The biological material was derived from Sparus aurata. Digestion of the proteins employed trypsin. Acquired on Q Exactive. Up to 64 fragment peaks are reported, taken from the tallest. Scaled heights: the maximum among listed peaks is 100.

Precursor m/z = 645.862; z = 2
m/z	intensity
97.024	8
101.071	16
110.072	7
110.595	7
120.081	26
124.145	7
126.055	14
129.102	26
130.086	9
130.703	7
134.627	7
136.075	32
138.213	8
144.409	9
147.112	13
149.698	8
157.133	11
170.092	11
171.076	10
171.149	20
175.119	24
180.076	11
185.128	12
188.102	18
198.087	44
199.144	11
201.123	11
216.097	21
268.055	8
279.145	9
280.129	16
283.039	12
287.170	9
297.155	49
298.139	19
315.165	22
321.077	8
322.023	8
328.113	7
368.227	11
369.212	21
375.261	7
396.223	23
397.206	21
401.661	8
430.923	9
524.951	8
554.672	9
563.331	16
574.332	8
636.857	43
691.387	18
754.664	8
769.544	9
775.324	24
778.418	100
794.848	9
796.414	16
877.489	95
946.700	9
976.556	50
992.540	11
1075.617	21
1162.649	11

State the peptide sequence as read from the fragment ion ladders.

The precursor at m/z 645.862 with charge 2+ has a neutral mass of 1289.709 Da.

From a start of water plus a proton (19.018), the y ions read from the C-terminal end:
y1 175.119: +156.101 = R
y(n) 563.331: +388.212 = a gap, not read here
y(n) 691.387: +128.056 = Q
y(n) 778.418: +87.031 = S
y(n) 877.489: +99.071 = V
y(n) 976.556: +99.067 = V
y(n) 1075.617: +99.061 = V
y(n) 1162.649: +87.032 = S
How far from the last y ion to MH+? 128.07 = Q

b series from the N-terminal end, starting value H+ (1.007):
b2 216.097: +215.090 = a gap that may be N + T, or Q + S (this step gives no order)
b3 315.165: +99.068 = V

Reading, N- to C-terminus: QSVVVSQ[388.212 Da]R (unresolved stretches are given as masses).

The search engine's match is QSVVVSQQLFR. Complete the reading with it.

QLF accounts for the 388.212 gap (calc. 388.211).
Calculated mass 1289.709 Da; observed 1289.709 Da.

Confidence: confident, 99%
Ions assigned: 101.071 is a1, 120.081 is F immonium, 171.149 is internal VV-CO, 175.119 is y1, 188.102 is a2, 198.087 is b2-H2O, 199.144 is internal VV, 216.097 is b2, 287.170 is a3, 297.155 is b3-H2O, 298.139 is b3-NH3, 315.165 is b3, 396.223 is b4-H2O, 397.206 is b4-NH3, 563.331 is y4, 636.857 is prec-H2O^2+, 691.387 is y5, 778.418 is y6, 877.489 is y7, 976.556 is y8, 1075.617 is y9, 1162.649 is y10